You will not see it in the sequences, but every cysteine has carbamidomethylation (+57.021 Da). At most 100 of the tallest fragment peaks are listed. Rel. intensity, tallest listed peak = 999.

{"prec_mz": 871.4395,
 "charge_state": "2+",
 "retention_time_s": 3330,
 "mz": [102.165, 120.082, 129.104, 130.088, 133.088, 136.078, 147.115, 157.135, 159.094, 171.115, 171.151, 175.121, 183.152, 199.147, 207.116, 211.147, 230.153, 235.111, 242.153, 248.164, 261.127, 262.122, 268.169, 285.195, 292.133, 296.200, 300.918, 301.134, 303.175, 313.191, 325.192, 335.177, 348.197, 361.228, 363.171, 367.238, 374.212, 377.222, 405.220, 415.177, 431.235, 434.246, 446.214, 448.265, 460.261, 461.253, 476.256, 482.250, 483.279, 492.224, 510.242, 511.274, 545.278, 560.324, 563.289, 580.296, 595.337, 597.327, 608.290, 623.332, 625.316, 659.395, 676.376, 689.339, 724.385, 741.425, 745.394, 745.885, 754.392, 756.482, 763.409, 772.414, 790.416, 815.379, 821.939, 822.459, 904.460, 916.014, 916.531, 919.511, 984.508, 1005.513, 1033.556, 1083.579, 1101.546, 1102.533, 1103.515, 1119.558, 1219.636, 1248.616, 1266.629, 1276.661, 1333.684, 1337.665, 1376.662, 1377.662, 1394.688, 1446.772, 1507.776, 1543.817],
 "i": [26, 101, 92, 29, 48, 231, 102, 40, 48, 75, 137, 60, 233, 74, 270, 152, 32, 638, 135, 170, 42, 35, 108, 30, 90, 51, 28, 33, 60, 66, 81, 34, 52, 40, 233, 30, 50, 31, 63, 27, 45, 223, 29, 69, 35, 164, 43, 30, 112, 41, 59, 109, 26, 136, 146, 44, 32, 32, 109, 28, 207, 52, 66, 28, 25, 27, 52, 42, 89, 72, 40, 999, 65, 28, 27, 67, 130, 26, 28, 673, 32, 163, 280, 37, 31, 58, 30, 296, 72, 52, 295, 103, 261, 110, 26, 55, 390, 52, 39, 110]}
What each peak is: 147.115 (y1 +K), 248.164 (y2 +T), 434.246 (y3 +W), 563.289 (y4 +E), 676.376 (y5 +L), 790.416 (y6 +N), 904.460 (y7 +N), 1005.513 (y8 +T), 1119.558 (y9 +N), 1266.629 (y10 +F), 1337.665 (y11 +A), 1394.688 (y12 +G), 1507.776 (y13 +I), 754.392 (y13^2), 235.111 (b2 +YA), 348.197 (b3 +I), 405.220 (b4 +G), 476.256 (b5 +A), 623.332 (b6 +F), 129.104 (y1-H2O), 130.088 (y1-NH3), 230.153 (y2-H2O), 545.278 (y4-H2O), 772.414 (y6-H2O), 1101.546 (y9-H2O), 1102.533 (y9-NH3), 1248.616 (y10-H2O), 1377.662 (y12-NH3), 689.339 (y12-NH3^2), 207.116 (a2), 377.222 (a4), 448.265 (a5), 242.153 (int. AIG), 313.191 (int. AIGA), 363.171 (int. FNT), 120.082 (immonium F), 136.078 (immonium Y), 159.094 (immonium W)
ID: YAIGAFNTNNLEWTK
Certainty: almost certain
Mods: none
Formula: C80H116N20O24
Calculated monoisotopic mass: 1740.8471 Da
Mass error: +9.9 ppm
Explained intensity: 54%
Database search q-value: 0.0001
Taxon: Carnobacterium maltaromaticum
Another precursor seems to contribute: VVPLGGWNPYVVSAQR (2+, m/z 871.49): 175.121 (y1), 199.147 (b2), 296.200 (b3), 461.253 (y4), 560.324 (y5), 659.395 (y6), 822.459 (y7), 919.511 (y8), 1033.556 (y9), 1083.579 (b10), 1219.636 (y10), 1276.661 (y11), 1333.684 (y12), 1446.772 (y13), 1543.817 (y14)

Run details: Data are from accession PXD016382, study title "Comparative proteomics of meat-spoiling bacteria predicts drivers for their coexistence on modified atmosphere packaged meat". Experimental condition: material: bacterial cells; medium: meat simulation medium; time: exponential growth phase. Enzyme used for proteolysis: trypsin. Setup: Q Exactive HF-X, HCD.